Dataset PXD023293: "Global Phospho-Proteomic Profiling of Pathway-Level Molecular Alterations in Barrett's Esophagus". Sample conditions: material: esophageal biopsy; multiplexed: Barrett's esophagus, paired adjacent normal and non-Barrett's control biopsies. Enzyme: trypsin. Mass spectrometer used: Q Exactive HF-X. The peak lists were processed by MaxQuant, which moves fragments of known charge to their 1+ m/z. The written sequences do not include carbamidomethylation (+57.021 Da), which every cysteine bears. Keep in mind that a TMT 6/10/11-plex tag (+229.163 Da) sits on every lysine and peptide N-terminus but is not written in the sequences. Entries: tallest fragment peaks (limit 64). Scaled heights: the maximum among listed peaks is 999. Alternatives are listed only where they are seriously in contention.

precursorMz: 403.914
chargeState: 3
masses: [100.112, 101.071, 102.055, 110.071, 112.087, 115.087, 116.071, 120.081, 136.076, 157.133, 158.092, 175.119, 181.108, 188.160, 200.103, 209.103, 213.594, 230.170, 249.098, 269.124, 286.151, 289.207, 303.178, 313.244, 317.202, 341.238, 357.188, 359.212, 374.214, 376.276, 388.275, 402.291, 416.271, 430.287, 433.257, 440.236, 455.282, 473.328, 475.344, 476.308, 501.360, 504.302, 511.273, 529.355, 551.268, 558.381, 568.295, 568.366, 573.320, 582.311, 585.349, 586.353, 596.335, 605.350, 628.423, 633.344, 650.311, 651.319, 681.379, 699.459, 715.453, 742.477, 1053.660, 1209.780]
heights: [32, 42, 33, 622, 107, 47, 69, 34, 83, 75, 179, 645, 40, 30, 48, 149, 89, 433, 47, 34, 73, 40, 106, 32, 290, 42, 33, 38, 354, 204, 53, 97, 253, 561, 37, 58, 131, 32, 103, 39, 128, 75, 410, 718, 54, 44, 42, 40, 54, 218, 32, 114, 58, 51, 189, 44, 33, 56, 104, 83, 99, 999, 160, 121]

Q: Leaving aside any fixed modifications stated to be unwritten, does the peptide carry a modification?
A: No, none to report.

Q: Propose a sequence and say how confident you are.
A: SLVVAHAQR
Estimated probability: 99%

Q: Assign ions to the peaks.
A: 175.119 (y1); 303.178 (y2); 374.214 (y3); 511.273 (y4); 582.311 (y5); 681.379 (y6); 317.202 (b1); 430.287 (b2); 529.355 (b3); 628.423 (b4); 699.459 (b5); 158.092 (y1-17); 286.151 (y2-17); 357.188 (y3-17); 289.207 (a1); 402.291 (a2); 501.360 (a3); 181.108 (AH-28 internal); 200.103 (AQ internal); 209.103 (AH internal); 101.071 (imm Q); 110.071 (imm H); 112.087 (imm R-17); 230.170 (cleaved tag)

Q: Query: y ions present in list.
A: y1, y2, y3, y4, y5 and y6.

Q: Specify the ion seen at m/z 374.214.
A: Assignment for m/z 374.214: y3, i.e. the last 3 residues (AQR), charge 1+.

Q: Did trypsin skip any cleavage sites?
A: Zero missed sites.